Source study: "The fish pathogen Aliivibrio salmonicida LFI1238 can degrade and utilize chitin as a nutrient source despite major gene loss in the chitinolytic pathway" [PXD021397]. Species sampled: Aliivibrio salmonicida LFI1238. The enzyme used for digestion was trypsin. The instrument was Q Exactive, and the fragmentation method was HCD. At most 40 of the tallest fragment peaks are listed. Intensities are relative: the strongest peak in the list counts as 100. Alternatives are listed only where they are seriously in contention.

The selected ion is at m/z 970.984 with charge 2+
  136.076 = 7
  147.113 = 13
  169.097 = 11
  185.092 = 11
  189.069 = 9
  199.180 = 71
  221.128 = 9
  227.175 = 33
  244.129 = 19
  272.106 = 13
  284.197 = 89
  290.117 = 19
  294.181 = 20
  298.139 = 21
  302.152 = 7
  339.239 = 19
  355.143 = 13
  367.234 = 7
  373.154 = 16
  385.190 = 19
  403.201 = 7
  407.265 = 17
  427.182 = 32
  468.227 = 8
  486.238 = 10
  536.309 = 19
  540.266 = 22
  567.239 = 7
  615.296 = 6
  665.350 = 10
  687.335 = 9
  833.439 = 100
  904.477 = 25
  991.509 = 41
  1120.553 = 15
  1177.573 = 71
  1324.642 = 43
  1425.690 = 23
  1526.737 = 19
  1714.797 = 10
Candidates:
1. IIGMTTFGESAPAEELFK [99%]
Chemical formula: C88H137N19O28S
Calculated monoisotopic mass: 1939.9601 Da
Explained intensity: 83%
Bonds covered: 15 of 17
Organism: Aliivibrio salmonicida
Measured neutral mass: 1939.953 Da
Order not fixed by the main ion series: P12-A13
Peak annotations: 147.113: y1; 169.097: internal AP; 189.069: internal GM; 199.180: a2; 227.175: b2; 272.106: internal GMT-H2O; 284.197: b3; 290.117: internal GMT; 294.181: y2; 298.139: internal PAE; 302.152: internal IGM; 403.201: internal IGMT; 407.265: y3; 427.182: internal PAEE; 536.309: y4; 540.266: internal PAEEL; 665.350: y5; 687.335: internal PAEELF; 833.439: y7; 904.477: y8; 991.509: y9; 1120.553: y10; 1177.573: y11; 1324.642: y12; 1425.690: y13; 1526.737: y14; 1714.797: y16